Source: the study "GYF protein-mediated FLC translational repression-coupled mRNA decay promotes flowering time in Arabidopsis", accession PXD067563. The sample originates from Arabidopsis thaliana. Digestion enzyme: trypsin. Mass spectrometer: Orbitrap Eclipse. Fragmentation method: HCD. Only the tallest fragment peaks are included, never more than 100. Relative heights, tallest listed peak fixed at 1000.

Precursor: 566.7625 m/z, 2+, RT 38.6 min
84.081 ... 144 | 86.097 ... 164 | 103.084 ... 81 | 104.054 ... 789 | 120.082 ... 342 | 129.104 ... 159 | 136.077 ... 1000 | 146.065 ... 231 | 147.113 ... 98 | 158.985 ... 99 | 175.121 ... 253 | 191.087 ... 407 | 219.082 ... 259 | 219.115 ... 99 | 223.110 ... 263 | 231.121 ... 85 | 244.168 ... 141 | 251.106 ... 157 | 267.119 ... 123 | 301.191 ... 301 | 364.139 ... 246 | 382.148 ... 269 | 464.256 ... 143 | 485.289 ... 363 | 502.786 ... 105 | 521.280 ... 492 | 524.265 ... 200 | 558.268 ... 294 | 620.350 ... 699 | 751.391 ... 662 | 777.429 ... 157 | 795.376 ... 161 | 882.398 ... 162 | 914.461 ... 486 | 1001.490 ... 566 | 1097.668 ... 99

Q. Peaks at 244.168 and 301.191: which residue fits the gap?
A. The peaks are 57.023 apart, matching glycine (G) with residue mass 57.021.

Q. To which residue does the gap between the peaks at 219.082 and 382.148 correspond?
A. Gap 163.066: tyrosine (Y), residue mass 163.063.

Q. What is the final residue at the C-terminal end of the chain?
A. Lysine, written K.

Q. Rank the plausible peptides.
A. MSYMVGYGPK
Posterior probability: 99%
Lower-ranked matches: -

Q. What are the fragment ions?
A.
immonium K-NH3 84.08
immonium M 104.05
y1-H2O 129.10
immonium Y 136.08
y1 147.11
a2 191.09
b2 219.08
int SY-CO 223.11
int MV 231.12
y2 244.17
int SY 251.11
y3 301.19
b3-H2O 364.14
b3 382.15
y4 464.26
y5 521.28
y6 620.35
y7 751.39
y8 914.46
y9 1001.49

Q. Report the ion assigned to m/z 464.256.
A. What appears at m/z 464.256 is y4, namely the last 4 residues (YGPK), charge 1+.